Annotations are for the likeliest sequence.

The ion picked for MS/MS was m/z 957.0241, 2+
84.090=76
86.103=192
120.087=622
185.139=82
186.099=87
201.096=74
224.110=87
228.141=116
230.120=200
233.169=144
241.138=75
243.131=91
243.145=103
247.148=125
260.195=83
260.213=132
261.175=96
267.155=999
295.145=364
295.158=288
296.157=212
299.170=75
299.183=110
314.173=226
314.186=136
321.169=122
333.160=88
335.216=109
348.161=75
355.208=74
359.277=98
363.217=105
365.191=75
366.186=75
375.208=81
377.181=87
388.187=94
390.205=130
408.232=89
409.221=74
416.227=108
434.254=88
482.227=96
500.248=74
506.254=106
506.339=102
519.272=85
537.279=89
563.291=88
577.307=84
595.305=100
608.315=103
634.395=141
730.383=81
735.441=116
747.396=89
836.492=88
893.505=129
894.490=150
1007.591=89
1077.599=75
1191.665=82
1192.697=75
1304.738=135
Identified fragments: 260.20 is y(2) +LK | 359.28 is y(3) +V | 506.34 is y(4) +F | 634.40 is y(5) +Q | 735.44 is y(6) +T | 836.49 is y(7) +T | 893.51 is y(8) +G | 1077.60 is y(10) +AL | 1191.67 is y(11) +N | 1304.74 is y(12) +L | 295.15 is b(2) +FF | 408.23 is b(3) +L | 537.28 is b(4) +E | 608.32 is b(5) +A | 390.21 is b(3)-H2O | 519.27 is b(4)-H2O | 267.16 is a(2) | 296.16 is internal-LEA-H2O | 299.17 is internal-ALN | 314.17 is internal-LEA | 375.21 is internal-QFV | 377.18 is internal-TQF | 388.19 is internal-GTTQ
Likeliest peptide: FFLEALNALGTTQFVLK picked at isotope +1 85%
Chemical formula: C92H142N20O24 | Calculated monoisotopic mass: 1911.0506 Da | Protein match: Beta sliding clamp (dnaN, Q9ZLX4) | Neutral mass: 1912.034 Da (M+1 peak) | Order taken from the database: A8-L9, L16-K17

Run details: Sample conditions: organism: Helicobacter pylori. Cleaved with trypsin.